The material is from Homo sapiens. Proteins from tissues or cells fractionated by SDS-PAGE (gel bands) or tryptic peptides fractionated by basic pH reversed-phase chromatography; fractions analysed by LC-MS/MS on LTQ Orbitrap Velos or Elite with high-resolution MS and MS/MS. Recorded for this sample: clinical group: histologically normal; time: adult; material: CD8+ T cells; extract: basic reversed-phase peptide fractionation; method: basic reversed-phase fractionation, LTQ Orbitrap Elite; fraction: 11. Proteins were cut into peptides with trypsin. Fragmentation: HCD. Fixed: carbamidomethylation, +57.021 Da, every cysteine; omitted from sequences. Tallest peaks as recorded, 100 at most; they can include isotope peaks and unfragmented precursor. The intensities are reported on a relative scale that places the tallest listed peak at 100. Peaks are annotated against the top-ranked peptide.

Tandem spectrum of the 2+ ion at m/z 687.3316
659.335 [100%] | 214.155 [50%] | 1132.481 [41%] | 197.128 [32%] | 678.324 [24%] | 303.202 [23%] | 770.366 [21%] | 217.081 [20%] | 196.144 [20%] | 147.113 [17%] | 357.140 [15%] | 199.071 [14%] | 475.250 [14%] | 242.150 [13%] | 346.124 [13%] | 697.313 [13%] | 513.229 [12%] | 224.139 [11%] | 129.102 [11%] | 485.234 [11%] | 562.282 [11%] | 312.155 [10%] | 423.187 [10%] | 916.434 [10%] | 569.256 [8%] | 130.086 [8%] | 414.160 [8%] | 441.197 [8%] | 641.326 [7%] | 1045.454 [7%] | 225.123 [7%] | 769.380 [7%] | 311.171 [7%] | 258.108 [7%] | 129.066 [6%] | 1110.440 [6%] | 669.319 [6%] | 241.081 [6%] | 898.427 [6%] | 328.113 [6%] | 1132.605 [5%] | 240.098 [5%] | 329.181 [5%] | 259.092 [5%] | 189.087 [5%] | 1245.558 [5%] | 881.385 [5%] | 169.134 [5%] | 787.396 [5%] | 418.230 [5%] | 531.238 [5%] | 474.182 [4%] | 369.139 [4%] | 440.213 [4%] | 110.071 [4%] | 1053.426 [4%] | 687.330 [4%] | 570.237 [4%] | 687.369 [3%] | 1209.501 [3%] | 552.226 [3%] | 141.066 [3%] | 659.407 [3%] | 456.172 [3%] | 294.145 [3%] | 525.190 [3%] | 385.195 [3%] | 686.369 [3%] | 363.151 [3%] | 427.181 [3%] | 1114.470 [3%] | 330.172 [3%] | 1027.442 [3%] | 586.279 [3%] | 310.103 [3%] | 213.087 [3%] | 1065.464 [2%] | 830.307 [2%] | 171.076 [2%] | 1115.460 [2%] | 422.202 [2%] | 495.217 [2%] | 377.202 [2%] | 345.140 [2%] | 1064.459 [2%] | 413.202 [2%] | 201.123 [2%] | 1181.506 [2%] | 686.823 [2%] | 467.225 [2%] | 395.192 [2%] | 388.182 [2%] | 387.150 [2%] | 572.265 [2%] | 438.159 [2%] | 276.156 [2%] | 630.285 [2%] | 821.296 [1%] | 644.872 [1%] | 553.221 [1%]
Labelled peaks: 147.113 is y1, 303.202 is y3, 418.230 is y4, 475.250 is y5, 562.282 is y6, 659.335 is y7, 330.172 is y7++, 787.396 is y8, 916.434 is y9, 242.150 is b2, 329.181 is b3, 129.102 is y1-H2O, 130.086 is y1-NH3, 641.326 is y7-H2O, 769.380 is y8-H2O, 770.366 is y8-NH3, 385.195 is y8-H2O++, 898.427 is y9-H2O, 224.139 is b2-H2O, 225.123 is b2-NH3, 311.171 is b3-H2O, 312.155 is b3-NH3, 440.213 is b4-H2O, 441.197 is b4-NH3, 569.256 is b5-H2O, 570.237 is b5-NH3, 697.313 is b6-H2O, 214.155 is a2, 678.324 is prec-H2O++, 687.330 is prec++, 189.087 is int. SE-CO, 199.071 is int. SE-H2O, 201.123 is int. LS, 217.081 is int. SE, 240.098 is int. EQ-H2O, 241.081 is int. EE-H2O, 258.108 is int. EQ, 259.092 is int. EE, 328.113 is int. SEE-H2O, 346.124 is int. SEE, 357.140 is int. PSGN[Deamidated], 369.139 is int. EEQ-H2O, 387.150 is int. EEQ, 414.160 is int. PSGN[Deamidated]G, 474.182 is int. SEEQ, 513.229 is int. PSGN[Deamidated]GV
Putative IDs:
1. QLSEEQPSGN[Deamidated]GVK, probability 0.99
Elemental formula: C56H92N16O24
Monoisotopic mass: 1372.6470 Da
Error: +1.2 ppm
Backbone bonds with an ion: 10 of 12
From protein: mRNA (2'-O-methyladenosine-N(6)-)-methyltransferase (PCIF1, Q9H4Z3)
Taxon: Homo sapiens